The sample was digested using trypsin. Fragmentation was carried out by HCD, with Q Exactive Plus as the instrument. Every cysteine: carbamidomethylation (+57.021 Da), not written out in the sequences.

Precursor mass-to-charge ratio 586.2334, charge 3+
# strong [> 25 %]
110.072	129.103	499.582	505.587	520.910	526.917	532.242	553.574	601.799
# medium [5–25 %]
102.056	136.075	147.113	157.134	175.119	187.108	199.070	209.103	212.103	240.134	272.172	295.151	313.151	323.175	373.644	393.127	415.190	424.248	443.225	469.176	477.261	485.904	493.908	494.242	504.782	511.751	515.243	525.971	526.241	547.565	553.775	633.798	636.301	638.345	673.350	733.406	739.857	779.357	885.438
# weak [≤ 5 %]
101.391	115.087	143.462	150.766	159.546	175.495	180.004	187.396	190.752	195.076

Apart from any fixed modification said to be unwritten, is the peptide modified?
Yes, this peptide has phosphorylation on S1, phosphorylation on S3 and oxidation on M5.

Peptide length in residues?
Peptide length = 12 residues.

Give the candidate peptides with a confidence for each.
1. S(ph)RS(ph)PM(ox)HYMYRPR - 99%

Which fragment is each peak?
175.119 y1, 272.172 y2, 885.438 y6, 443.225 y6 2+, 511.751 y7 2+, 633.798 y9 2+, 601.799 y9-CH4SO 2+, 393.127 b3-H3PO4, 469.176 b7-H3PO4 2+, 553.574 precursor-H3PO4 3+, 110.072 Imm-H, 136.075 Imm-Y

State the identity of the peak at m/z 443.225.
m/z 443.225 represents y6 2+, namely the last 6 residues (YMYRPR), charge 2+.